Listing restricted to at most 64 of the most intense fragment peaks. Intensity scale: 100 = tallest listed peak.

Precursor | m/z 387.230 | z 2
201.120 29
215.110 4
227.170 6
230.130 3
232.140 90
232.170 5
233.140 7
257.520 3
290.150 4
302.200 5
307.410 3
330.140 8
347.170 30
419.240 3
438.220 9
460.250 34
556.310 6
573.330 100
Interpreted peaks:
y2	232.140
y3	347.170
y4	460.250
y5	573.330
b2	201.120
y2-NH3	215.110
y3-NH3	330.140
y5-NH3	556.310
Rank 1: SILLDGR (98%)
Calculated mass: 772.4443 Da | Explained intensity: 86% | Bonds covered: 4 of 6 | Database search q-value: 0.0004 | Protein: Methylmalonate-semialdehyde/malonate-semialdehyde dehydrogenase [acylating], mitochondrial (Aldh6a1, Q02253) | Taxon: Rattus norvegicus | Measured neutral mass: 772.445 Da | Order not shown by the fragments: S1-I2, G6-R7

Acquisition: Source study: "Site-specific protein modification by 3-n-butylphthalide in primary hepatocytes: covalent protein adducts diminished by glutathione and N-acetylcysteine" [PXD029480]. Organism(s): Rattus norvegicus. Protein cleavage by trypsin. Measurements were performed with Q Exactive HF-X as the instrument.